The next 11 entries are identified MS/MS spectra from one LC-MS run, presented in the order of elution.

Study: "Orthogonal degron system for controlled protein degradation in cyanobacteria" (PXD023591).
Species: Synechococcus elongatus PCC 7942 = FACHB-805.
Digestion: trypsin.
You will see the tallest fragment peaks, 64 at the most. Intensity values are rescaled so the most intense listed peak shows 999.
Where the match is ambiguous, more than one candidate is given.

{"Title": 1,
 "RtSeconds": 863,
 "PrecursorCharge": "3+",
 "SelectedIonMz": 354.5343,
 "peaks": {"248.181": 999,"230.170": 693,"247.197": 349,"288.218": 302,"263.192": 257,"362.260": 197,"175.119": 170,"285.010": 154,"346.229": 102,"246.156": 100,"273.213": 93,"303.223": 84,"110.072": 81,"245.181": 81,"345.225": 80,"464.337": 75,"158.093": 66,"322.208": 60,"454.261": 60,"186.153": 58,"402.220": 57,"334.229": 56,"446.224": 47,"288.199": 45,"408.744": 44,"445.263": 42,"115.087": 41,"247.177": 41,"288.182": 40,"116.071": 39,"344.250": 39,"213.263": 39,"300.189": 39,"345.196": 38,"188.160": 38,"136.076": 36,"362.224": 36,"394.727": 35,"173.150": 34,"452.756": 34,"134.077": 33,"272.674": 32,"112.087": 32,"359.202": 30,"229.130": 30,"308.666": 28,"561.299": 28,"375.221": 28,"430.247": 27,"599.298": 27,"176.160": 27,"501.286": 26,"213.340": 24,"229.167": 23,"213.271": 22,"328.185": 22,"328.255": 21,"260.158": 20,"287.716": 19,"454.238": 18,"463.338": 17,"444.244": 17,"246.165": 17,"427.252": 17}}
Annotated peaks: 175.119 y1 +R | 246.156 y2 +A | 345.225 y3 +V | 561.299 y5 +DT | 359.202 y6^2 +R | 345.196 b1 +[TMT6plex]-D | 308.666 b3^2 +RD | 444.244 b6^2 +TVA | 158.093 y1-17 | 229.130 y2-17 | 599.298 b3-17 | 112.087 Imm-R-17 | 230.170 tag ion
Candidate sequences: {"[TMT6plex]-DRDTVAR": 0.90}

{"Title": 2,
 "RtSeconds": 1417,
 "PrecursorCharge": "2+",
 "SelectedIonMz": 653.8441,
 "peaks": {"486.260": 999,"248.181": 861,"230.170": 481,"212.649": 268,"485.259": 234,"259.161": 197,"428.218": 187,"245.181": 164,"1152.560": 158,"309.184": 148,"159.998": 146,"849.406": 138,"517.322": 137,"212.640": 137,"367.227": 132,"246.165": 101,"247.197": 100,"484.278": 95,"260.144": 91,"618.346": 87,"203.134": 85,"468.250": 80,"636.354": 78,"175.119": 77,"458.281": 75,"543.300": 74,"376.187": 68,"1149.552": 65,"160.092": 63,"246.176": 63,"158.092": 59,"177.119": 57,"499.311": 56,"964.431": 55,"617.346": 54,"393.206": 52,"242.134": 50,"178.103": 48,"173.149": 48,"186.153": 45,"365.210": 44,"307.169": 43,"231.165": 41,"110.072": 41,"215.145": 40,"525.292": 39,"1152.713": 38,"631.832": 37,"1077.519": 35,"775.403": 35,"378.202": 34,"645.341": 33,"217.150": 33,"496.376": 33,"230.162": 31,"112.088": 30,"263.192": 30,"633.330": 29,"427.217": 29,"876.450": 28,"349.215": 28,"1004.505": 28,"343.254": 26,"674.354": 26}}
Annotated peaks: 175.119 y1 +R | 633.330 y6 | 849.406 y8 +SE | 964.431 y9 +D | 343.254 b1 +[TMT6plex]-L | 458.281 b2 +D | 674.354 b4 +SE | 775.403 b5 +T | 876.450 b6 +T | 1004.505 b7 +Q | 158.092 y1-17 | 517.322 a3 | 112.088 Imm-R-17 | 230.170 tag ion
Candidate sequences: {"[TMT6plex]-LDSETTQAGR": 0.90}

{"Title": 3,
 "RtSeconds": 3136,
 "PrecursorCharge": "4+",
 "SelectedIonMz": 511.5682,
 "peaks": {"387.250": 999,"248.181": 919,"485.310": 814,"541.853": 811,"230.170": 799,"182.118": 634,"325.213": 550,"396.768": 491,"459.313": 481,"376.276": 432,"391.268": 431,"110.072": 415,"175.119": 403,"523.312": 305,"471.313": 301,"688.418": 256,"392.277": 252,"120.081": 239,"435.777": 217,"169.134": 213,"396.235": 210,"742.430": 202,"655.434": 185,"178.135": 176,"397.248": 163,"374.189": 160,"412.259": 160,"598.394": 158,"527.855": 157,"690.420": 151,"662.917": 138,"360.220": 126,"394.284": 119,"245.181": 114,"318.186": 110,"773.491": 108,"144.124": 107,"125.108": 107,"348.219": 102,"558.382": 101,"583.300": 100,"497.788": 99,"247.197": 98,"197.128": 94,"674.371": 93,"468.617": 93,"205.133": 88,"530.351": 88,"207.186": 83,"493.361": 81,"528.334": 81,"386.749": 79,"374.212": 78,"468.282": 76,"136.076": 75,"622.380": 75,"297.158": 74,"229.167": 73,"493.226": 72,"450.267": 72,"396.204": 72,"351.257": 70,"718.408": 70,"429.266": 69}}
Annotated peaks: 376.276 y1 +K[TMT6plex] | 523.312 y2 +M[Oxidation] | 622.380 y3 +V | 360.220 y4^2 +P | 773.491 b3 +[TMT6plex]-K[TMT6plex]AD | 387.250 b3^2 | 435.777 b4^2 +P | 485.310 b5^2 +V | 541.853 b6^2 +L | 598.394 b7^2 +L | 662.917 b8^2 +E | 459.313 y2-64 | 558.382 y3-64 | 655.434 y4-64 | 230.170 tag ion
Candidate sequences: {"[TMT6plex]-K[TMT6plex]ADPVLLEPVM[Oxidation]K[TMT6plex]": 0.99}

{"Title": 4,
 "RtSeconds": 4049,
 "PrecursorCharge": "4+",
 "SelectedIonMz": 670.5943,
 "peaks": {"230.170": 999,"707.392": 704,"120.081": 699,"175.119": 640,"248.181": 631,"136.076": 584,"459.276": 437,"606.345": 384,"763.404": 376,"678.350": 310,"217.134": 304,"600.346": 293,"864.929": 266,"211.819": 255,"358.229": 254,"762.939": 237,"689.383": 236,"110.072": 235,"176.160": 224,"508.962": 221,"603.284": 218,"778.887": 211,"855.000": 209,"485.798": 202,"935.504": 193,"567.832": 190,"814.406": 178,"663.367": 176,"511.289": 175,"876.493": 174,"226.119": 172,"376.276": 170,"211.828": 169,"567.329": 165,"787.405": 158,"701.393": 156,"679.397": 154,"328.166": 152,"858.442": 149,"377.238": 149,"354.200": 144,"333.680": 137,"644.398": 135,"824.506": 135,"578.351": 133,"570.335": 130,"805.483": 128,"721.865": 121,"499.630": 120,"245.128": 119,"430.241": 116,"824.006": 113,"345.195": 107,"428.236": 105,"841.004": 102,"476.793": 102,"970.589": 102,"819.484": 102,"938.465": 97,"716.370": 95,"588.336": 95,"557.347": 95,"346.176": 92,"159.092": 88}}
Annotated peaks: 175.119 y1 +R | 678.350 y11^2 | 721.865 y12^2 +S | 778.887 y13^2 +N | 814.406 y14^2 +A | 864.929 y15^2 +T | 938.465 y16^2 +F | 358.229 b1 +[TMT6plex]-Q | 459.276 b2 +T | 606.345 b3 +F | 707.392 b4 +T | 428.236 y3-18 | 588.336 b3-18 | 689.383 b4-18 | 578.351 a3 | 679.397 a4 | 328.166 int. FTP-18 | 346.176 int. FTP | 120.081 Imm-F | 230.170 tag ion
Candidate sequences: {"[TMT6plex]-QTFTPFTANSPQIEIDVDRDR": 0.99}

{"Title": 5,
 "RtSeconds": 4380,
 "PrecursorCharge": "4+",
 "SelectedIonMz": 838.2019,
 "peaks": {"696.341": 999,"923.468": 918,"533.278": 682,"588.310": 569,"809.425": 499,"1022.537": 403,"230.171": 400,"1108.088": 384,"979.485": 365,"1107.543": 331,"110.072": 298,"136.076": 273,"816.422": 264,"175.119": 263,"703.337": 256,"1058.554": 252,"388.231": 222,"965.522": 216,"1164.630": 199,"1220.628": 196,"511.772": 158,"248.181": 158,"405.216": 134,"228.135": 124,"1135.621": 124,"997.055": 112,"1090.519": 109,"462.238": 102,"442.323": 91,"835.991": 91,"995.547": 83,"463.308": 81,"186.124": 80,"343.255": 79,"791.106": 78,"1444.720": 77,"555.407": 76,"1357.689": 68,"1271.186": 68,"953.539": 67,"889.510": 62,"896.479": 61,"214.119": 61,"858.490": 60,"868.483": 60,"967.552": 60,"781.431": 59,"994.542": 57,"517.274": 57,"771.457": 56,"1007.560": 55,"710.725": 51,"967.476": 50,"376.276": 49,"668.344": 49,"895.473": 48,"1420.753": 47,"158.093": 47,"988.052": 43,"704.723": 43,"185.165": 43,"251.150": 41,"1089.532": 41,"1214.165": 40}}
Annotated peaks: 175.119 y1 +R | 388.231 y4 +AAA | 517.274 y5 +E | 588.310 y6 +A | 703.337 y7 +D | 816.422 y8 +L | 979.485 y9 +Y | 1107.543 y10 +Q | 1220.628 y11 +L | 1357.689 y12 +H | 1444.720 y13 +S | 965.522 y15^2 +K[TMT6plex]Q | 1058.554 y17^2 +AD | 1108.088 y18^2 +V | 1164.630 y19^2 +I | 1214.165 y20^2 +V | 1271.186 y21^2 +N | 533.278 b3 +[TMT6plex]-STD | 696.341 b4 +Y | 809.425 b5 +I | 923.468 b6 +N | 1022.537 b7 +V | 1135.621 b8 +I | 1420.753 b11 +VAD | 889.510 b12^2 +K[TMT6plex] | 953.539 b13^2 +Q | 997.055 b14^2 +S | 710.725 b15^3 +H | 791.106 b17^3 +LQ | 158.093 y1-17 | 1089.532 y10-18 | 1090.519 y10-17 | 988.052 b14-18^2 | 668.344 a4 | 781.431 a5 | 895.473 a6 | 994.542 a7 | 186.124 int. NV-28 | 214.119 int. NV | 228.135 int. IN | 251.150 int. HL | 405.216 int. LQY | 110.072 Imm-H | 136.076 Imm-Y | 230.171 tag ion
Candidate sequences: {"[TMT6plex]-STDYINVIVADK[TMT6plex]QSHLQYLDAEAAAR": 0.99}

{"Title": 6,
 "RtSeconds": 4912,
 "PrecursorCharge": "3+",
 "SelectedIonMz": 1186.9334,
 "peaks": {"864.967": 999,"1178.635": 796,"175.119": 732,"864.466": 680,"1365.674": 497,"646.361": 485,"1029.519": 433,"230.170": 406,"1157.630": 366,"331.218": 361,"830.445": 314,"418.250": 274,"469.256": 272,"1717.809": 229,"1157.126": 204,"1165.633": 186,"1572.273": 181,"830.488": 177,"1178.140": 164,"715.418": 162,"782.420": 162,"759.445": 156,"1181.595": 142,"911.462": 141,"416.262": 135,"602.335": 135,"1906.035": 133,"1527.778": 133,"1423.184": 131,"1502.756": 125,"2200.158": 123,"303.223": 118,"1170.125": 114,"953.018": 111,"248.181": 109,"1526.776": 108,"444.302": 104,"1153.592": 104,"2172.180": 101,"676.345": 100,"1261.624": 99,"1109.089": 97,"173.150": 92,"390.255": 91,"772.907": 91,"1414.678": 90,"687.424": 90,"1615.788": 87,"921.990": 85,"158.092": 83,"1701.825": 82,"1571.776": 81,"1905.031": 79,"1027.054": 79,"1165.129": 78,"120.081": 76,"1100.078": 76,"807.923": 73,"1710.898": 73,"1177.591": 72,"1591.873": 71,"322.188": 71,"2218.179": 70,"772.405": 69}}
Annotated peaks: 175.119 y1 +R | 416.262 y4 +AAV | 676.345 y6 +ME | 1261.624 y12 | 1717.809 y16 | 1029.519 y19^2 +AIR | 1365.674 y26^2 | 331.218 b1 +[TMT6plex]-T | 418.250 b2 +S | 602.335 b4 +PS | 715.418 b5 +L | 1572.273 b28^2 | 158.092 y1-17 | 303.223 a1 | 390.255 a2 | 687.424 a5 | 230.170 tag ion
Candidate sequences: {"[TMT6plex]-TSPSLNGSNSLVDAIRPETEAVSQAEMEAAVR": 0.90}
Probably mixed in: [TMT6plex]-TLSDLAPHRLEEIAEFFR [z=2] - 322.188 y2 | 444.302 b2 | 469.256 y3 | 646.361 b4 | 759.445 b5 | 782.420 y6 | 830.488 b6 | 911.462 y7 | 1153.592 y9 | 1591.873 b12 | 1905.031 b15

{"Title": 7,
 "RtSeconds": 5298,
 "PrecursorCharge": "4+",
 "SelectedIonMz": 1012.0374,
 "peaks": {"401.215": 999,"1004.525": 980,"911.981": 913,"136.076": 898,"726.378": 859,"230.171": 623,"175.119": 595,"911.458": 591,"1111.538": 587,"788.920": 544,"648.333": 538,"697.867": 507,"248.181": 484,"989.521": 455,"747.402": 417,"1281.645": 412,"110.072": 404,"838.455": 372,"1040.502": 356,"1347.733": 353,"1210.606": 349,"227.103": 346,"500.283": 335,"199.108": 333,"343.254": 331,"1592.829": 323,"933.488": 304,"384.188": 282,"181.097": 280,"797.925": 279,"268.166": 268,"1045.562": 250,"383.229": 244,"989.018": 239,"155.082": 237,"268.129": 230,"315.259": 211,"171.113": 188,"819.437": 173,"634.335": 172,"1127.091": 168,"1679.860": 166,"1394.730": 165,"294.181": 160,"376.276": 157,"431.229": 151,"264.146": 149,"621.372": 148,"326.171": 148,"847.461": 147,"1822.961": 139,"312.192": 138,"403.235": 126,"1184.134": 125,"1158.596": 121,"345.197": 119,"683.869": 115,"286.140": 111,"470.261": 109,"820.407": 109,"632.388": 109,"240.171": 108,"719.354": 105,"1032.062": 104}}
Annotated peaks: 175.119 y1 +R | 401.215 y3 +PE | 500.283 y4 +V | 726.378 y6 +PE | 911.458 y8 +GQ | 1040.502 y9 +E | 1111.538 y10 +A | 1210.606 y11 +V | 1281.645 y12 +A | 1592.829 y15 +PTI | 1679.860 y16 +S | 345.197 b1 +[TMT6plex]-D | 719.354 b4 +SWT | 820.407 b5 +T | 933.488 b6 +L | 1004.525 b7 +A | 1158.596 b9 +PG | 648.333 b10^2 +H | 1394.730 b11 +V | 697.867 b11^2 | 747.402 b12^2 +V | 797.925 b13^2 +T | 847.461 b14^2 +V | 1822.961 b15 +E | 911.981 b15^2 | 989.018 b17^2 +PG | 1045.562 b18^2 +L | 1127.091 b19^2 +Y | 384.188 y3-17 | 788.920 b13-18^2 | 838.455 b14-18^2 | 155.082 int. PG | 171.113 int. GL | 181.097 int. PT-18 | 199.108 int. PT | 227.103 int. EP | 268.129 int. SPT-18 | 268.166 int. PGL | 286.140 int. SPT | 294.181 int. PTI-18 | 312.192 int. PTI | 326.171 int. VEP | 383.229 int. TLAP | 431.229 int. PGLY | 110.072 Imm-H | 136.076 Imm-Y | 230.171 tag ion | 989.521 b17^2 13C
Candidate sequences: {"[TMT6plex]-DSWTTLAPGHVVTVEPGLYISPTIAVAEGQPEVPER": 0.99}

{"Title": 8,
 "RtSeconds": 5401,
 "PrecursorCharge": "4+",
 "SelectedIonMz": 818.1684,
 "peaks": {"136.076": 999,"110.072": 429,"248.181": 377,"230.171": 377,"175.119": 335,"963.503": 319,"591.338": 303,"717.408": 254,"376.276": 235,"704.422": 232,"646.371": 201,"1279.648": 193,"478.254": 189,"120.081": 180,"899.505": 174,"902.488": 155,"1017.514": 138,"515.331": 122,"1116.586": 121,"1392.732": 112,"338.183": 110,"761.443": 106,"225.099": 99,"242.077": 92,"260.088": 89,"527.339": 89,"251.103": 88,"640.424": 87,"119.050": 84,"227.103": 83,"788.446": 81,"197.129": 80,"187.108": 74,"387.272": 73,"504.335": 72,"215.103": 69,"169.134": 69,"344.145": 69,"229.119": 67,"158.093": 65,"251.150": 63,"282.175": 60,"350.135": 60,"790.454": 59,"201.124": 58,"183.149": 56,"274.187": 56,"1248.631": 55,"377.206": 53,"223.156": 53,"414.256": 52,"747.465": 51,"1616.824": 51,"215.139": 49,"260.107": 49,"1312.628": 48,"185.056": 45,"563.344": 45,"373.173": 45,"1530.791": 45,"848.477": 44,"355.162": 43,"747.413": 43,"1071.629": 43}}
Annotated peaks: 175.119 y1 +R | 274.187 y2 +V | 387.272 y3 +L | 515.331 y4 +Q | 646.371 y5 +M | 717.408 y6 +A | 788.446 y7 +A | 902.488 y8 +N | 1017.514 y9 +D | 1116.586 y10 +V | 1279.648 y11 +Y | 1392.732 y12 +L | 1616.824 y14 +SH | 377.206 b1 +[TMT6plex]-M[Oxidation] | 478.254 b2 +T | 591.338 b3 +L | 704.422 b4 +L | 761.443 b5 +G | 848.477 b6 +S | 963.503 b7 +D | 1312.628 b10 +YAD | 158.093 y1-17 | 414.256 b2-64 | 527.339 b3-64 | 640.424 b4-64 | 899.505 b7-64 | 1248.631 b10-64 | 563.344 a3 | 187.108 int. DV-28 | 197.129 int. TL-18 | 201.124 int. LS | 215.103 int. DV | 215.139 int. TL | 223.156 int. HL-28 | 225.099 int. SH | 229.119 int. VE | 242.077 int. GSD-18 | 251.150 int. HL | 260.088 int. GSD | 260.107 int. MQ | 338.183 int. LSH | 344.145 int. DVE | 350.135 int. DYA | 373.173 int. LGSD | 110.072 Imm-H | 136.076 Imm-Y | 230.171 tag ion
Candidate sequences: {"[TMT6plex]-M[Oxidation]TLLGSDYADVELSHLYVDNAAMQLVR": 0.99}

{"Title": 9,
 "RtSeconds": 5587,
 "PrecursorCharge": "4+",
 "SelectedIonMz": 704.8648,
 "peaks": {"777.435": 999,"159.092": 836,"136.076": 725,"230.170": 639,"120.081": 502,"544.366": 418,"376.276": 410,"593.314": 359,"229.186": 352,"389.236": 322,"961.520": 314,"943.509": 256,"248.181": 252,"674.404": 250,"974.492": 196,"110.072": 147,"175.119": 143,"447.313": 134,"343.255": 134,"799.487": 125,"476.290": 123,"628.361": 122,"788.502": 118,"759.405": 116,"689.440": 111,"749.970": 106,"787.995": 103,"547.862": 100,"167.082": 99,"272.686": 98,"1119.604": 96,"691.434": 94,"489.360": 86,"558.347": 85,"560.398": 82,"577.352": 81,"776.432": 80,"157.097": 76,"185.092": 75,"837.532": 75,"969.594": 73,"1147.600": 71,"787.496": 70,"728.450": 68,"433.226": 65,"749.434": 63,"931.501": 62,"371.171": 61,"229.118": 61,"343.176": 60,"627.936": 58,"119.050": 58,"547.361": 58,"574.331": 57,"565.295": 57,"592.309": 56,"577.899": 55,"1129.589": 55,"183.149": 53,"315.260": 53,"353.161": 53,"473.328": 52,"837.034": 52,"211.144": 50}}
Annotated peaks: 376.276 y1 +K[TMT6plex] | 447.313 y2 +A | 544.366 y3 +P | 272.686 y3^2 | 691.434 y4 +F | 628.361 b5 | 759.405 b6 +M | 974.492 b9 +TGG | 674.404 y4-17 | 120.081 Imm-F | 136.076 Imm-Y | 230.170 tag ion
Candidate sequences: {"[TMT6plex]-NVGAGMTGGLAYFLDEDGQFPAK[TMT6plex]": 0.90}

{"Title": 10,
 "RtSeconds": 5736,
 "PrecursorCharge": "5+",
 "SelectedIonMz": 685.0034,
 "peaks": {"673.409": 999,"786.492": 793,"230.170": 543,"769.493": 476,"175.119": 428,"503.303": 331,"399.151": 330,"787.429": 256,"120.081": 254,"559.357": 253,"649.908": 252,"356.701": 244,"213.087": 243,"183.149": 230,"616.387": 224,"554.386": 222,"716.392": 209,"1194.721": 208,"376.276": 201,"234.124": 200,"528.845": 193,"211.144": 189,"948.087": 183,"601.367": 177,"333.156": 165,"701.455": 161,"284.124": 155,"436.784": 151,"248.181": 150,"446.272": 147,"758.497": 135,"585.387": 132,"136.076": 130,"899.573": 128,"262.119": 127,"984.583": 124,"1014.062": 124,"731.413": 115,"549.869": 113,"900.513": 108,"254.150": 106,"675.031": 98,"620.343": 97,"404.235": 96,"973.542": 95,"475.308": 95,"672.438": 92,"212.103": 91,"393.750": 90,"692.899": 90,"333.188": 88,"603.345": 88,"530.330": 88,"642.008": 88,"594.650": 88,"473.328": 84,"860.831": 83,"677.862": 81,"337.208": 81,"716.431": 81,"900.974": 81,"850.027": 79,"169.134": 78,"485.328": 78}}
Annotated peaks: 175.119 y1 +R | 333.188 y3 +AS | 446.272 y4 +I | 559.357 y5 +L | 672.438 y6 +I | 769.493 y7 +P | 984.583 y9 +NT | 1194.721 y11 +PL | 850.027 y13^2 +K[TMT6plex]F | 948.087 y15^2 +PV | 404.235 b2 +[TMT6plex]-SS | 503.303 b3 +V | 616.387 b4 +I | 673.409 b5 +G | 786.492 b6 +L | 899.573 b7 +I | 475.308 a3 | 758.497 a6 | 183.149 int. PL-28 | 211.144 int. PL | 213.087 int. PD | 284.124 int. APD | 399.151 int. PDAD | 554.386 int. PVK[TMT6plex] | 701.455 int. PVK[TMT6plex]F | 120.081 Imm-F | 230.170 tag ion
Candidate sequences: {"[TMT6plex]-SSVIGLIGTAPDADPVK[TMT6plex]FPLNTPILIASR": 0.99}

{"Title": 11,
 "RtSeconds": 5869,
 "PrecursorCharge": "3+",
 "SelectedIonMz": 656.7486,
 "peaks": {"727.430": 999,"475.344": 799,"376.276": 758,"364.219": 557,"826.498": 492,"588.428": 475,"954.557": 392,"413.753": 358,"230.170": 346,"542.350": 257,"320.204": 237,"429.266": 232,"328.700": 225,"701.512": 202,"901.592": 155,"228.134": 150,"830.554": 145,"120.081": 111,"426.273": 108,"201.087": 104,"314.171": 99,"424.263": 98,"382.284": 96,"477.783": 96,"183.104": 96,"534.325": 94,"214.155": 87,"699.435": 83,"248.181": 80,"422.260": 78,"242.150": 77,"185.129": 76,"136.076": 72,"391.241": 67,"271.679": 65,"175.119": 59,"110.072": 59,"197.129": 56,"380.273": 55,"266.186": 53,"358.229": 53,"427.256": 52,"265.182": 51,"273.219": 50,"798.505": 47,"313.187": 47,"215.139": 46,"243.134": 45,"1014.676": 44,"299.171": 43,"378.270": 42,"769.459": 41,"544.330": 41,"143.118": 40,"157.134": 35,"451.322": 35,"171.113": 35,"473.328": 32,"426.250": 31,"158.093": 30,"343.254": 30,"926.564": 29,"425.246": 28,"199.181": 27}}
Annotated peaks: 376.276 y1 +K[TMT6plex] | 475.344 y2 +V | 588.428 y3 +L | 701.512 y4 +L | 830.554 y5 +E | 901.592 y6 +A | 1014.676 y7 +I | 358.229 b2 +[TMT6plex]-GA | 429.266 b3 +A | 542.350 b4 +L | 727.430 b6 +NA | 826.498 b7 +V | 954.557 b8 +Q | 699.435 a6 | 798.505 a7 | 926.564 a8 | 143.118 int. AV-28 | 157.134 int. AL-28 | 171.113 int. AV | 185.129 int. AL | 201.087 int. AE | 214.155 int. QI-28 | 215.139 int. EL-28 | 228.134 int. LN | 242.150 int. QI | 243.134 int. EL | 299.171 int. ALN | 313.187 int. QIA | 314.171 int. IAE | 427.256 int. IAEL | 230.170 tag ion
Candidate sequences: {"[TMT6plex]-GAALNAVQIAELLVK[TMT6plex]": 0.99}